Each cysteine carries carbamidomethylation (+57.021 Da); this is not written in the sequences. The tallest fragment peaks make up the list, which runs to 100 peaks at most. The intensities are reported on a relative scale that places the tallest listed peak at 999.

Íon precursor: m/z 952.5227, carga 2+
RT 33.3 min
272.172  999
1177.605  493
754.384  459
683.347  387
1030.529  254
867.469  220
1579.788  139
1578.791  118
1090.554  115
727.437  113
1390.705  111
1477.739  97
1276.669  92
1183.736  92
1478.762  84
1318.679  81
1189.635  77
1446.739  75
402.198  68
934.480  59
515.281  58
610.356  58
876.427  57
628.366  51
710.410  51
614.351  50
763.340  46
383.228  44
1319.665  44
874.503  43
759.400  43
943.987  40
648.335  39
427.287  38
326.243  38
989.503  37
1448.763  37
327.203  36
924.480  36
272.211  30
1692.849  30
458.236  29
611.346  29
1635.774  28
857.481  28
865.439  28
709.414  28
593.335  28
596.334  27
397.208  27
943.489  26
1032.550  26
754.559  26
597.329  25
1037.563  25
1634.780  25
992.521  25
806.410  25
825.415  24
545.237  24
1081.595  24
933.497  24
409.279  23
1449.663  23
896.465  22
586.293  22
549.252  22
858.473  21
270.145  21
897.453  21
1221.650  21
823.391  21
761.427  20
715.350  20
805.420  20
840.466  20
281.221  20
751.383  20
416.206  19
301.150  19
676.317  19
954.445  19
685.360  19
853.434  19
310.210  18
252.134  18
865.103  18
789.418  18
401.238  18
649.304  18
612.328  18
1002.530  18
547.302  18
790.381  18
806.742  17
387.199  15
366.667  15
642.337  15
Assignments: y(2) +PR (272.172), y(3) +D (387.199), y(4) +A (458.236), y(5) +Q (586.293), y(6) +P (683.347), y(7) +A (754.384), y(8) +I (867.469), y(9) +Y (1030.529), y(10) +F (1177.605), y(11) +V (1276.669), y(12) +N (1390.705), y(13) +S (1477.739), y(14) +T (1578.791), b(3) +VLI (326.243), b(4) +T (427.287), b(6) +SN (628.366), b(7) +V (727.437), b(8) +F (874.503), b(9) +Y (1037.563), b(4)-H2O (409.279), b(6)-H2O (610.356), b(6)-NH3 (611.346), b(7)-NH3 (710.410), b(8)-NH3 (857.481), int SNV (301.150), int TSNV (402.198), y(14) isotope (1579.788)
Proposed sequence: VLITSNVFYIAPQADPR (prob. 65%); else VLLTSNVFYIAPQADPR (prob. 25%)
Precursor neutral mass: 1903.031 Da

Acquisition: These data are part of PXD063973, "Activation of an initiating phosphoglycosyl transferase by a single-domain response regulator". Sample organism: Myxococcus xanthus DK 1622. Sample details: strain: DK1622 background; material: cells. Enzyme: trypsin. Fragmentation was carried out by HCD, with Orbitrap Exploris 480 as the instrument.